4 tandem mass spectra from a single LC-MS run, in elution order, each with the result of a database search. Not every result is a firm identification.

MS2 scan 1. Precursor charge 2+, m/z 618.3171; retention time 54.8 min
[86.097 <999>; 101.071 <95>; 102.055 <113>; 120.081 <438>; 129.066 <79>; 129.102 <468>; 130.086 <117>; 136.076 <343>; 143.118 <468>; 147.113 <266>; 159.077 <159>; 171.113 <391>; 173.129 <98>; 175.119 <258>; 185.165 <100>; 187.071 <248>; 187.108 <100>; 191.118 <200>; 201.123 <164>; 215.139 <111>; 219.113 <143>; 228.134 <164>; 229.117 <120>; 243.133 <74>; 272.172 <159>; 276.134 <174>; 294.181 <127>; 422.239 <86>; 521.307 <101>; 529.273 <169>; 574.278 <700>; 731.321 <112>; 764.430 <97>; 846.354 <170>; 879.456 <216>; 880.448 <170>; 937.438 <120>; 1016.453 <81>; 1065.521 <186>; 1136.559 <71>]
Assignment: VAGQ(deam)DGSVVQFK, 95%
Modified residues: deamidation on Q4
Intensity explained: 39%
Measured neutral mass: 1234.620 Da
Residues whose order the peaks leave open: G6-V8
Fragment assignments: 129.102 y1-H2O | 143.118 a2 | 120.081 immonium F | 171.113 b2 | 147.113 y1 | 879.456 y8 | 1065.521 y10 | 228.134 b3 | 294.181 y2 | 130.086 y1-NH3 | 521.307 y4 | 764.430 y7 | 101.071 immonium Q | 422.239 y3 | 1136.559 y11

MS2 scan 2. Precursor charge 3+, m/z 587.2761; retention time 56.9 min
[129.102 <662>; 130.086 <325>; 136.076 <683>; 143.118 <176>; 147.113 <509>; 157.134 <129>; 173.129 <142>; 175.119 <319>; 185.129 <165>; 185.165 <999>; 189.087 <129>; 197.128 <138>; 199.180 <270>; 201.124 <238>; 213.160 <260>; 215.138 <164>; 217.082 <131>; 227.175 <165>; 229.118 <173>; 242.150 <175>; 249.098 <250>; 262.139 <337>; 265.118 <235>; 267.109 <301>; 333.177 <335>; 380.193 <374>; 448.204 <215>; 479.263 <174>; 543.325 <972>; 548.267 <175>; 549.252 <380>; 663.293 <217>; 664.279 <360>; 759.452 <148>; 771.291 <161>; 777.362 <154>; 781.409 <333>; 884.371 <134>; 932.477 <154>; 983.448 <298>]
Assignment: VIEHIM(ox)EDLDTN(deam)ADK, 98%
Modified residues: oxidation on M6 and deamidation on N12
Intensity explained: 46%
Protein: Protein S100-A9 (S100A9, P06702)
Location: 58-72
Measured neutral mass: 1758.806 Da
Residues whose order the peaks leave open: V1-I2, E3-H4, I5-D8
Fragment assignments: 185.165 a2 | 129.102 y1-H2O | 147.113 y1 | 549.252 y5 | 380.193 int(IEH) | 664.279 y6 | 262.139 y2 | 333.177 y3 | 130.086 y1-NH3 | 983.448 b8 | 213.160 b2 | 448.204 y4 | 479.263 b4 | 777.362 y7

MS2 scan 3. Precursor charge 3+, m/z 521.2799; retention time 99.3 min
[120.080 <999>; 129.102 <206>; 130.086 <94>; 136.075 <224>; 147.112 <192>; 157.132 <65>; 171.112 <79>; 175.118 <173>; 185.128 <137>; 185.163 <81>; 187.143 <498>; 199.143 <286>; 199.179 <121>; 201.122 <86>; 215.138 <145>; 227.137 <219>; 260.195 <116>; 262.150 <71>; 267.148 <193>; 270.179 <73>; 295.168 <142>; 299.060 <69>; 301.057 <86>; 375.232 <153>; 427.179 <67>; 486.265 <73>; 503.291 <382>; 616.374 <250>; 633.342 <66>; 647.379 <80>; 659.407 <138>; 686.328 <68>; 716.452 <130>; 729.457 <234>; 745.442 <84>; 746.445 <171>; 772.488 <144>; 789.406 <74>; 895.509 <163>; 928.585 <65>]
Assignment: TIQN(deam)DIM(ox)LLQLSR, 60%; TIQ(deam)NDIM(ox)LLQLSR, 35%
Protein: Cathepsin G (CTSG, P08311)
Location: 104-116
Measured neutral mass: 1560.818 Da
Fragment assignments for the first candidate: 187.143 a2 | 503.291 y4 | 616.374 y5 | 729.457 y6 | 175.118 y1 | 375.232 y3 | 215.138 b2 | 486.265 y4-NH3 | 262.150 y2 | 686.328 b6

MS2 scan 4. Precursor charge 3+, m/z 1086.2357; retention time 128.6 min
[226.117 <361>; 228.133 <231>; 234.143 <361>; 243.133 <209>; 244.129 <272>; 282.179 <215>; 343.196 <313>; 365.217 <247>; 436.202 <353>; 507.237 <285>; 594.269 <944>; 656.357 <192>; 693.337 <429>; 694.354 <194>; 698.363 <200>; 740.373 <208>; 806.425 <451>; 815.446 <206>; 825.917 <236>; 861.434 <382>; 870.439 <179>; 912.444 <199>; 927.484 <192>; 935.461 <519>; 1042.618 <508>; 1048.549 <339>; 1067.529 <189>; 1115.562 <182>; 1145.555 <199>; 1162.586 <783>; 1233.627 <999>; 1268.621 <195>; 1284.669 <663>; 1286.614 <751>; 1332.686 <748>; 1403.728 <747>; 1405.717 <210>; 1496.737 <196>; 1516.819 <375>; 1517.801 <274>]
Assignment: ELIRQQNWDSLIAGDQLINQ(deam)KNAGQVFR picked at isotope +1, 55%
Measured neutral mass: 3255.685 Da (M+1 peak)
Fragment assignments: 1162.586 y10 | 861.434 b15-H2O++ | 1516.819 y13 | 1048.549 y9 | 243.133 b2 | 740.373 b12-NH3++ | 1145.555 y10-NH3 | 870.439 b15++

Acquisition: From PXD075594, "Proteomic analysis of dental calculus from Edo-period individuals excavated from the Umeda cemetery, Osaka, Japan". Taxonomy: Homo sapiens. Recorded for this sample: material: dental calculus (archaeological). Proteolysis: trypsin. The mass spectrometer used was Q Exactive Plus, with HCD as the fragmentation method.